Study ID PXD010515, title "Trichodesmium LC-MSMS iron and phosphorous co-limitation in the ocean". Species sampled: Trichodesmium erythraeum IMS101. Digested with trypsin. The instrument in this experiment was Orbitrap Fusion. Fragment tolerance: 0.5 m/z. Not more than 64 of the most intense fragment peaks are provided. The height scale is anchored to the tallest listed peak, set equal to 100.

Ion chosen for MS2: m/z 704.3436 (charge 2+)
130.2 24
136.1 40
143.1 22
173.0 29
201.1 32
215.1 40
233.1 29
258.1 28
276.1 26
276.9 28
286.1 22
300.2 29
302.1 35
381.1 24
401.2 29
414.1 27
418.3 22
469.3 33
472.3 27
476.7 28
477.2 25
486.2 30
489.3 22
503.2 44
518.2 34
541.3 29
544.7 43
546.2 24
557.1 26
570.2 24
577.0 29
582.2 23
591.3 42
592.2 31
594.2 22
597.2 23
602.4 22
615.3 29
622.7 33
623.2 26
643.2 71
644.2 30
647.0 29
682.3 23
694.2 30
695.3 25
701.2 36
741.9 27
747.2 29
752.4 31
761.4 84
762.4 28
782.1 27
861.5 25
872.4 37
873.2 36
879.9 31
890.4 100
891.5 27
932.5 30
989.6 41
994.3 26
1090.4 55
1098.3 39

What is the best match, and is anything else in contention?
VSMTVEGINNSEK, 0.99

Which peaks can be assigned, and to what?
890.4: y8
761.4: y7
1090.4: y10
591.3: y5
989.6: y9
518.2: b5
401.2: b4-H2O
762.4: y7 M+1
891.5: y8 M+1
276.1: y2
477.2: y4
381.1: y7(2+)

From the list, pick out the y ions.
y2, y4, y5, y7, y8, y9 and y10.

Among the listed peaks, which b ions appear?
b5.